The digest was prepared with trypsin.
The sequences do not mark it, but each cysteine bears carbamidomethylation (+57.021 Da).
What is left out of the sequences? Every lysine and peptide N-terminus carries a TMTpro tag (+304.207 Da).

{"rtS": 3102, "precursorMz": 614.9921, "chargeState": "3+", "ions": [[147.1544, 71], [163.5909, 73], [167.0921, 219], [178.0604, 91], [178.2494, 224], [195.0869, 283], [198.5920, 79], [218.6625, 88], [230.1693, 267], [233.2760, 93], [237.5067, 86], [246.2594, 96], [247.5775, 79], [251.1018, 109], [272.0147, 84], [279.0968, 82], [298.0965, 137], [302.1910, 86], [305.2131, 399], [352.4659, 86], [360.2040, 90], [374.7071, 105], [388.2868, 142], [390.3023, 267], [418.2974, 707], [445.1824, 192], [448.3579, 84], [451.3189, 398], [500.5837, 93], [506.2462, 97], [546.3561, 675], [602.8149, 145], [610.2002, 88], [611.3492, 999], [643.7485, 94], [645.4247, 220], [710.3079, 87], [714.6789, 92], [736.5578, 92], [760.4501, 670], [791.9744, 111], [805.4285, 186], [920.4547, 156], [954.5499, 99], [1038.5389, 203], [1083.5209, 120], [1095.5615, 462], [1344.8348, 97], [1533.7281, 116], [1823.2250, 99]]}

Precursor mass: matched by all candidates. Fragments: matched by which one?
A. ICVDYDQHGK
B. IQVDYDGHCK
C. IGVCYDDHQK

Answer: B
For the b and y ions, the match counts are 2 for A, 12 for B and 2 for C.

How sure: confident, 99%
Labelled peaks: 611.3492: y2, 418.2974: b1, 546.3561: b2, 760.4501: b4, 1095.5615: b7, 305.2131: whole tag, 451.3189: y1, 195.0869: internal GH, 390.3023: a1, 645.4247: b3, 167.0921: internal GH-CO, 1038.5389: b6, 805.4285: y4, 920.4547: y5, 298.0965: internal HC, 1083.5209: y6, 251.1018: internal DY-CO, 374.7071: y3^2+, 279.0968: internal DY